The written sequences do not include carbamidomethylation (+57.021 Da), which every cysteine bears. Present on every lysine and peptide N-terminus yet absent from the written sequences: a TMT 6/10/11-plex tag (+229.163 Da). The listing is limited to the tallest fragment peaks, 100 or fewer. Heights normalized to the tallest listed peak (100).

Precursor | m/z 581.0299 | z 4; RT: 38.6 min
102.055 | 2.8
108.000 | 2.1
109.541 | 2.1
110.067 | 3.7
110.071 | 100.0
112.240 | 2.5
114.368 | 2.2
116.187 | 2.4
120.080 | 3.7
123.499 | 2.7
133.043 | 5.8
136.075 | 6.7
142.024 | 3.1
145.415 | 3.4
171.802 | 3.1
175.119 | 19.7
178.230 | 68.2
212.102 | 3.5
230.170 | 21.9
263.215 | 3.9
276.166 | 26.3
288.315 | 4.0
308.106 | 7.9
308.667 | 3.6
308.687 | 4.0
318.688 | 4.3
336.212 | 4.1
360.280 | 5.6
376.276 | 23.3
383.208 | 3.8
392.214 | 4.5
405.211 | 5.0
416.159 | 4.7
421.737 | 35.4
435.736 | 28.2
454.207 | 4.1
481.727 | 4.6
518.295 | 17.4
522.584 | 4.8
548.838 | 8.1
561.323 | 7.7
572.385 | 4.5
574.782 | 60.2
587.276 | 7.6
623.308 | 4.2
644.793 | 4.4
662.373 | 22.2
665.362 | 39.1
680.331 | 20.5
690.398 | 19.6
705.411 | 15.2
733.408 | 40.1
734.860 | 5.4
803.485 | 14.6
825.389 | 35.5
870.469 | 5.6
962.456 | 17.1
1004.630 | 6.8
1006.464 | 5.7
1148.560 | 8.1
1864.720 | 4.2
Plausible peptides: {"IW(diox)TAHYDPNHCFIETR": 0.90}
Molecular formula: C101[13C]4H150N27[15N]O30S
Matched intensity: 67%
Cleavages seen: 14 of 15
Source protein: Alpha-1,3/1,6-mannosyltransferase ALG2 (Alg2, A6KJG8)
Position in protein: 49-64
Residues the ladder does not order: I1-W2
What each peak is: {"H immonium": 110.071, "b7++": 574.782, "b4": 733.408, "y5": 665.362, "y6": 825.389, "b5++": 435.736, "y2": 276.166, "b3": 662.373, "cleaved tag": 230.170, "b9++": 680.331, "y1": 175.119, "y4": 518.295, "y7": 962.456, "a4": 705.411, "b7": 1148.560, "int(CF)": 308.106, "b2": 561.323, "y9++": 587.276, "Y immonium": 136.075, "C(cam) immonium": 133.043, "b5": 870.469, "y3": 405.211, "int(HYD)": 416.159, "y7++": 481.727, "y10++": 644.793, "b8++": 623.308, "F immonium": 120.080, "int(PN)": 212.102, "E immonium": 102.055}

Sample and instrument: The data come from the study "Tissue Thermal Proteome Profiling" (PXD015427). Taxon: Rattus norvegicus. Enzyme used for proteolysis: trypsin. Setup: Q Exactive, HCD.